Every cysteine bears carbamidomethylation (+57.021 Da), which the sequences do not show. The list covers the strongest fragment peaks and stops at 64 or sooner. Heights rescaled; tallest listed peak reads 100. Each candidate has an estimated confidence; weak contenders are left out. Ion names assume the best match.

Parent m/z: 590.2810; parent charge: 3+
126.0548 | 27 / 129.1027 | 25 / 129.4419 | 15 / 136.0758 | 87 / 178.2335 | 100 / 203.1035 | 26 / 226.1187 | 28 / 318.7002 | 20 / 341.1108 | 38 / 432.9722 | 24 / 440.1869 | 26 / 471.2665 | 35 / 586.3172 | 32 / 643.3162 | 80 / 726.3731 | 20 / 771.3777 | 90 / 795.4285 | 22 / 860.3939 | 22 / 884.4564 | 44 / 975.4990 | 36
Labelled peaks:
471.2665,y4
643.3162,y6 +GD
771.3777,y7 +Q
884.4564,y8 +L
341.1108,b3-H2O
Proposed peptide: ENDVPQAMLQGDQPAR
Match probability: 0.90
Alternatives: -
Modifications: none; Chemical formula: C72H117N23O27S; Precursor mass error: +0.1 ppm; Bonds covered: 4 of 15; Precursor neutral mass: 1767.821 Da; Stretches of unproven order: E1-M8, G11-D12, Q13-R16

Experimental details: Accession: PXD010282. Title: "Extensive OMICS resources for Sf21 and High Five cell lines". Species listed for the study: Spodoptera frugiperda and Trichoplusia ni. Conditions of this sample: strain: High Five; material: cells; extract: tryptic peptides, high pH reversed-phase prefractionated; method: MaxQuant Andromeda peak list, HCD FTMS. Protease used: trypsin. Peaks come from MaxQuant's processed lists, in which most multiply charged fragments are given as 1+.